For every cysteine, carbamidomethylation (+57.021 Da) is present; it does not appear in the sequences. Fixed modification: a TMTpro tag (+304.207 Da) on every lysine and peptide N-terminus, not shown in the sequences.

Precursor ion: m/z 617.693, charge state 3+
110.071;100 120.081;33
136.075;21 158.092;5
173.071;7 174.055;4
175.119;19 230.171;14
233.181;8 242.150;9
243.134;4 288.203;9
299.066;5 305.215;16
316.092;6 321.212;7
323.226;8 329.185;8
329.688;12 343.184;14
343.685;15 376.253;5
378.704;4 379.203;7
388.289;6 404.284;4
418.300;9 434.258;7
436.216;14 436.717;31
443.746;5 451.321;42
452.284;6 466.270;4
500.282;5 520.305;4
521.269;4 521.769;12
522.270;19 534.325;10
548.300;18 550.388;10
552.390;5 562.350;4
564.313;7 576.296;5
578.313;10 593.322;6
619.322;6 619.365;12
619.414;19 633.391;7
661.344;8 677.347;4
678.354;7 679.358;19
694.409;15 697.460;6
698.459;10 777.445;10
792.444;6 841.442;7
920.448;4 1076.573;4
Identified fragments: Imm-H 110.07, Imm-F 120.08, whole tag 305.22, b3 2+ 343.18, b4 2+ 378.70, b1 434.26, b5 2+ 436.22, y1 451.32, a2 520.31, b7 2+ 521.27, b2 548.30, y2 550.39, y3 697.46
Peptide candidates:
1. ENHADLGIFVK (near certain, 99%)
Modifications: only the fixed ones
Calculated monoisotopic mass: 1850.0547 Da
Bond coverage: 9 of 10
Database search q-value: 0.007
From protein: Partitioning defective 3 homolog (PARD3, Q8TEW0)
Taxon: Homo sapiens
Measured neutral mass: 1850.057 Da
Residues whose order the peaks leave open: L6-G7

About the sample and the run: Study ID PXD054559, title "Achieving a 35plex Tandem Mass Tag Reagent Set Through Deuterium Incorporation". The specimen is from Homo sapiens. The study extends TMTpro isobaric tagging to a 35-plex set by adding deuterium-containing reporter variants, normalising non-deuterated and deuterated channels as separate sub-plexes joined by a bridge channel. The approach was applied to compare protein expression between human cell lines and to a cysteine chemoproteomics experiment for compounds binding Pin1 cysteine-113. Sample conditions: material: cells. The protease here was trypsin. Fragmentation used: HCD.